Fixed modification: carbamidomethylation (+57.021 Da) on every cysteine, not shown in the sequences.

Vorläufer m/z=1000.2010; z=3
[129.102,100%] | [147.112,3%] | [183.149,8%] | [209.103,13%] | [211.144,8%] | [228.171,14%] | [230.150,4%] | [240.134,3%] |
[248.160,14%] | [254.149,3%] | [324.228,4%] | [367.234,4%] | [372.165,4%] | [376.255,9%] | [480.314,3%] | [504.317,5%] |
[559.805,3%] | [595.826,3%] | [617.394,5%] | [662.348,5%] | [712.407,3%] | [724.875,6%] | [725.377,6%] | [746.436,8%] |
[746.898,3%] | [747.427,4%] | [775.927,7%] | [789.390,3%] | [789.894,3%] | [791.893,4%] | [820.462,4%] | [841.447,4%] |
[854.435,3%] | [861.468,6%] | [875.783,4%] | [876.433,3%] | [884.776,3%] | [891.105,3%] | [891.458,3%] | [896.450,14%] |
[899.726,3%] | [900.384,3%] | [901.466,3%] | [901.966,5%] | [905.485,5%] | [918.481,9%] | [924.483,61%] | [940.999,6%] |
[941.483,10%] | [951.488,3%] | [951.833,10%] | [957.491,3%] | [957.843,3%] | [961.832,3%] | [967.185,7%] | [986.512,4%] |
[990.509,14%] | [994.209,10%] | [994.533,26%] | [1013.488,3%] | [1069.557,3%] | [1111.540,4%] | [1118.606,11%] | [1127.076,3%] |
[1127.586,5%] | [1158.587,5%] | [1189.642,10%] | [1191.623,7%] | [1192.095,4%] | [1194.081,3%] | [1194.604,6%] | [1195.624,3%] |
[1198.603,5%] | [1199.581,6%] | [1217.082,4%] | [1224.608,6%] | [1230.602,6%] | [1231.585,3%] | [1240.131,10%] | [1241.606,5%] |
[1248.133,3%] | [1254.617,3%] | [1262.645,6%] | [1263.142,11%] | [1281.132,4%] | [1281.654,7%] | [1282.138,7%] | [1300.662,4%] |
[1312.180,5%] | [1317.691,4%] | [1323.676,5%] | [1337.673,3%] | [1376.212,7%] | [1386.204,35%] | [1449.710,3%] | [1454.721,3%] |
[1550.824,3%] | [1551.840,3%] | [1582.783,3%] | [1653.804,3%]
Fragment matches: 129.102 (y1-H2O), 147.112 (y1), 211.144 (b2-NH3), 228.171 (b2), 230.150 (y2-H2O), 248.160 (y2), 324.228 (internal PLL), 376.255 (y3), 504.317 (y4), 559.805 (y9^2), 617.394 (y5), 724.875 (y12^2), 725.377 (y12^2+i), 746.436 (y6), 775.927 (b13^2), 789.390 (y13^2), 789.894 (y13^2+i), 841.447 (b14^2), 861.468 (y7), 905.485 (b15^2), 924.483 (y23^3), 940.999 (b16^2), 990.509 (y8), 994.209 (prec-H2O^3), 994.533 (prec-NH3^3), 1069.557 (b18^2), 1118.606 (y9), 1127.076 (b19^2), 1127.586 (b19^2+i), 1189.642 (y10), 1191.623 (b20^2), 1224.608 (y20^2), 1248.133 (b21^2), 1281.132 (y21^2), 1300.662 (y11-NH3), 1312.180 (b22^2), 1317.691 (y11), 1337.673 (y22^2), 1376.212 (b23^2), 1386.204 (y23^2), 1550.824 (b13), 1551.840 (b13+i)
Proposed peptide: VKPLLQVTRQEEEMQAKEDELQKTK
Assignment confidence: secure
Chemical formula: C128H220N36O44S
Mass error: +0.2 ppm
Intensity explained: 62%
From protein: Myosin-11 (MYH11, P35749)
Location: 841-865
Species: Homo sapiens
Precursor neutral mass: 2997.581 Da
Order taken from the database: V1-K2, Q6-E12

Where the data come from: The biological source of the sample is Homo sapiens. Sample conditions: run type: fraction series; material: ureter tissue; clinical group: healthy; extract: whole tissue protein extract, OFFGel isoelectric focusing prefractionation, tryptic digest; method: Q Exactive, 120 min reversed-phase gradient, DDA; fraction: OFFGel fraction 9. The digesting enzyme was trypsin. The spectra were recorded with HCD fragmentation.